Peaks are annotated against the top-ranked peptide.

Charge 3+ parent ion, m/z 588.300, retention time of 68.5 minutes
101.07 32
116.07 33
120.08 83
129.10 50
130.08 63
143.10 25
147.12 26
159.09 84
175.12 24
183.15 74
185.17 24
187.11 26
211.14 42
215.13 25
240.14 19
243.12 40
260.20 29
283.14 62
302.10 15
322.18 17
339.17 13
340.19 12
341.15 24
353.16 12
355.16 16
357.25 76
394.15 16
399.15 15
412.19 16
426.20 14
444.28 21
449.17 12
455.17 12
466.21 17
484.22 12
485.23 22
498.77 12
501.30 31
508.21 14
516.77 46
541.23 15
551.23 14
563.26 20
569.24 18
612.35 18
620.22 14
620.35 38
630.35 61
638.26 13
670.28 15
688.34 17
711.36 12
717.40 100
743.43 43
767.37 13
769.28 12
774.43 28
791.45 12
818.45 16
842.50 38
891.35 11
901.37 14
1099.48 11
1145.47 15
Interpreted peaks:
- 120.08: immonium F
- 129.10: y1-H2O
- 147.12: y1
- 260.20: y2
- 302.10: internal GED
- 357.25: y3
- 444.28: y4
- 449.17: internal FGED
- 501.30: y5
- 612.35: y6-H2O
- 630.35: y6
- 743.43: y7
- 842.50: y8
Match: STFGEDNGIVLEGSPLK
Match confidence: near certain, 99%
Chemical formula: C77H123N19O28; Calculated monoisotopic mass: 1761.8785 Da; Explained intensity: 28%; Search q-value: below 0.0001; From protein: Thiol peroxidase (tpx, Q8NRG3); Taxon: Corynebacterium glutamicum; Observed mass: 1761.878 Da; Order not fixed by the main ion series: S1-I9

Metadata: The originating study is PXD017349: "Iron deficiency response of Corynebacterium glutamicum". Sample species: Corynebacterium glutamicum ATCC 13032. Experimental condition: strain: ATCC 13032; genotype: wild type; material: cells; medium: glucose minimal medium; time: late exponential phase; treatment: regular iron; dose: 36 µM iron. Proteins were subjected to digestion with trypsin. Instrument: TripleTOF 6600.